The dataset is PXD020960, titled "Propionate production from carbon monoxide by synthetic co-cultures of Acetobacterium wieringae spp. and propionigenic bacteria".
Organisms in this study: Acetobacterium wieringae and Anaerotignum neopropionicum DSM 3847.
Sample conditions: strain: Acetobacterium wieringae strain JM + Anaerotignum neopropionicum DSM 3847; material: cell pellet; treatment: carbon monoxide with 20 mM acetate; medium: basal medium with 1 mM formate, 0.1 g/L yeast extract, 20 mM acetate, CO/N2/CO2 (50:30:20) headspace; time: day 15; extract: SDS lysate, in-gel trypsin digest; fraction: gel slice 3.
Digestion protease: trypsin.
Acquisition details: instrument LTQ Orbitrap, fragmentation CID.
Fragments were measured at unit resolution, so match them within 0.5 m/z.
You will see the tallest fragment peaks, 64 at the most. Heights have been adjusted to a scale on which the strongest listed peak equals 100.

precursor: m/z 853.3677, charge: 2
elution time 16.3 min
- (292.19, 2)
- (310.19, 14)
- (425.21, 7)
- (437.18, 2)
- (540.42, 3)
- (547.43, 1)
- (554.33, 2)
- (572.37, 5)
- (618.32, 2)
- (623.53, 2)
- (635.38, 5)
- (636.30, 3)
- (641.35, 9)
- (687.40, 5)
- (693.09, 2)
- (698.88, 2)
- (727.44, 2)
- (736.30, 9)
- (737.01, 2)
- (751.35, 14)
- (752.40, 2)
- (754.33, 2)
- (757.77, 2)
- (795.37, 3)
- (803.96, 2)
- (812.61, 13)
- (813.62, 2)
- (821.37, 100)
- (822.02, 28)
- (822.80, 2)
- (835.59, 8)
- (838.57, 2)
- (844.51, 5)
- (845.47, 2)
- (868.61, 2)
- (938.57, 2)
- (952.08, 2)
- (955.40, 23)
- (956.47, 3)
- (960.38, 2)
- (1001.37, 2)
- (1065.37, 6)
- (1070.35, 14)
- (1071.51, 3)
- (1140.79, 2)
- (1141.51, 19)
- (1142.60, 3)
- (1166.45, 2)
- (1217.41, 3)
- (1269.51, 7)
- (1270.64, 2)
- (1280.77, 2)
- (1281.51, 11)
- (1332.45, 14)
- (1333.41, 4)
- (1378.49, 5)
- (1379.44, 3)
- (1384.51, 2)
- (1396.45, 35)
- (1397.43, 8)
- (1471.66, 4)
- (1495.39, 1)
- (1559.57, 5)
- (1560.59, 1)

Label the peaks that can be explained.
310.19: y2+
425.21: y3+
540.42: y4+
641.35: y5+
754.33: y6+
955.40: y8+
1070.35: y9+
1141.51: y10+
1269.51: y11+
635.38: y11++
1384.51: y12+
1471.66: y13+
751.35: b7+
1065.37: b10+
1166.45: b11+
1281.51: b12+
1396.45: b13+
1559.57: b14+
292.19: y2-H2O+
727.44: y13-H2O++
821.37: b8-NH3+
1378.49: b13-H2O+
736.30: y6-H2O+ or y13++
844.51: prec-H2O++
752.40: b7+ M+1
956.47: y8+ M+1
1071.51: y9+ M+1
1142.60: y10+ M+1
1270.64: y11+ M+1
1397.43: b13+ M+1
1560.59: b14+ M+1

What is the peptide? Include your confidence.
SM(ox)SDKADSNLTDDYK, 0.99